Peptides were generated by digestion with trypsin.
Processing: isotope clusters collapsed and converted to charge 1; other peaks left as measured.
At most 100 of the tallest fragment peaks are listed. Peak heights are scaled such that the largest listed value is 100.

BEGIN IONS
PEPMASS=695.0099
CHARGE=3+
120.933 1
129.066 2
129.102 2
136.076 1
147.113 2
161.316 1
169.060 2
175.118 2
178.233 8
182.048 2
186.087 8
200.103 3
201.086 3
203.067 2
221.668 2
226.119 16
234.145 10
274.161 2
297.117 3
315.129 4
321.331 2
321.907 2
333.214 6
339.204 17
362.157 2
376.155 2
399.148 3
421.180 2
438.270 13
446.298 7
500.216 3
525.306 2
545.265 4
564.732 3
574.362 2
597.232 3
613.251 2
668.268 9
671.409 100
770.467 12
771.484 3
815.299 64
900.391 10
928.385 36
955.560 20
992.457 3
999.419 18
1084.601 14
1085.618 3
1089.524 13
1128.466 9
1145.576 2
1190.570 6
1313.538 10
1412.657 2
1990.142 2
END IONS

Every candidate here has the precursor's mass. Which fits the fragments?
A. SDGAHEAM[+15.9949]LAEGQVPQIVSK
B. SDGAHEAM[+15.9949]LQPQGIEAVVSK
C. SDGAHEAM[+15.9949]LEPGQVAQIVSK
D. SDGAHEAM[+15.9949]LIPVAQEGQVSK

Choice A (SDGAHEAM[+15.9949]LAEGQVPQIVSK). Number of matched b and y ions: 18 for A, 8 for B, 10 for C and 8 for D.

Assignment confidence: 0.99
Marked peaks: GA internal = 129.066; y1-H2O = 129.102; y1 = 147.113; GQ internal = 186.087; EA internal = 201.086; b2 = 203.067; PQ internal = 226.119; y2 = 234.145; EGQ-H2O internal = 297.117; EGQ internal = 315.129; y3 = 333.214; PQI internal = 339.204; b8-H2O^2 = 399.148; VPQI internal = 438.270; y4 = 446.298; b10^2 = 500.216; PQIVS internal = 525.306; b11^2 = 564.732; y5 = 574.362; b6 = 597.232; b7 = 668.268; y6 = 671.409; b8 = 815.299; a9 = 900.391; b9 = 928.385; y9 = 955.560; b10 = 999.419; y10 = 1084.601; b11 = 1128.466; b13 = 1313.538